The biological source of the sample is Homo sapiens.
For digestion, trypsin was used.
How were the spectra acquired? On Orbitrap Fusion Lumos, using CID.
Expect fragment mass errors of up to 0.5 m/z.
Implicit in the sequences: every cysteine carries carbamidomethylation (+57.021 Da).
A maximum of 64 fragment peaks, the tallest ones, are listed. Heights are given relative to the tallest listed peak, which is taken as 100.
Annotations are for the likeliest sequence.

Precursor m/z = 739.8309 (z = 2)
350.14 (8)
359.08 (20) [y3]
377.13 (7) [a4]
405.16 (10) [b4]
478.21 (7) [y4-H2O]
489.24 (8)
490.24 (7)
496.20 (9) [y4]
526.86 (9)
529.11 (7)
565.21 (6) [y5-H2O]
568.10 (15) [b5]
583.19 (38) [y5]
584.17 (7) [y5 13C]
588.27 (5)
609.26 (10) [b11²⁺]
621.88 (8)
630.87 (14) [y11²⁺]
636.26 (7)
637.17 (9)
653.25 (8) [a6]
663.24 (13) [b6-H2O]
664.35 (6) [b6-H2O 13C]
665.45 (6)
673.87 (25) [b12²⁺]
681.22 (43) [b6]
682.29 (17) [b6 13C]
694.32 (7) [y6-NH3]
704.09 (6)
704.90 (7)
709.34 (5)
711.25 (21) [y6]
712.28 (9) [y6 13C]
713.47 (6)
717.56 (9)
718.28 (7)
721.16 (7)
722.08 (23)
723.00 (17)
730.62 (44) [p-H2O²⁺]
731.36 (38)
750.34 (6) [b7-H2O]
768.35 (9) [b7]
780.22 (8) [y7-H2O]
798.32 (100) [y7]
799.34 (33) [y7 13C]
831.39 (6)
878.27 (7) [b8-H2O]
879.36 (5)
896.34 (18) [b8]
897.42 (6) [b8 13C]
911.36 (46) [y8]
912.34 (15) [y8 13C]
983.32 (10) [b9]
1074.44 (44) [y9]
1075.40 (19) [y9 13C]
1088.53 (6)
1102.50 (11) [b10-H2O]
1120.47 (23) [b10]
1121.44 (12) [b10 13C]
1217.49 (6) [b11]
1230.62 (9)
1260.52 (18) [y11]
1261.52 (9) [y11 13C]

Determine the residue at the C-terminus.
Asparagine [N].

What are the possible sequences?
AFGEYLSQSHPEN
Estimated confidence: 0.99

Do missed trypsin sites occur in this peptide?
Count: 0.